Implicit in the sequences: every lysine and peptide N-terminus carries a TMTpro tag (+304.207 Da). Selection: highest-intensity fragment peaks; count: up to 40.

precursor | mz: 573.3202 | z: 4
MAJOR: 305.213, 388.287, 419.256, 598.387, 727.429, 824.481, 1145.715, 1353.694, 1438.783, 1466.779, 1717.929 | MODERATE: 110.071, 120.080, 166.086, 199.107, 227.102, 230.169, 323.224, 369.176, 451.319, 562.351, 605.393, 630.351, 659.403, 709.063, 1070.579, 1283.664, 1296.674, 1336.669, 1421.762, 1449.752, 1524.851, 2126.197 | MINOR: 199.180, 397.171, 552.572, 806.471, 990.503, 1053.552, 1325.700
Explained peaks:
b9	1353.694
a10	1438.783
b10	1466.779
y2	598.387
y4	824.481
y3	727.429
intact tag	305.213
b1	419.256
internal-PEK	659.403
internal-PE	227.102
internal-PE-28	199.107
b9-17	1336.669
b10-17	1449.752
imm F	120.080
b3	630.351
y1	166.086
imm H	110.071
b13^3	709.063
b8	1296.674
b6	1070.579
internal-EK	562.351
a9	1325.700
y4-18	806.471
b6-17	1053.552
Assignment: NPNHFRPEGLPEKF (secure)
Modified residues: only the fixed ones
Chemical formula: C93[13C]14H162N24[15N]4O27
Precursor error: +0.1 ppm
Intensity explained: 74%
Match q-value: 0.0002
From protein: Serum amyloid A-4 protein (Saa4, P31532)
Position in protein: 117-130
Organism: Mus musculus
Observed mass: 2289.252 Da

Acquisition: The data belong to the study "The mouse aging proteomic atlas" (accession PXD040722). The biological source of the sample is Mus musculus. Experimental condition: strain: C57BL/6J; genotype: wild type; mixed in run: ages 6, 15, 24 and 30 months. Digestion of the proteins employed trypsin. Mass spectrometer: Orbitrap Fusion Lumos.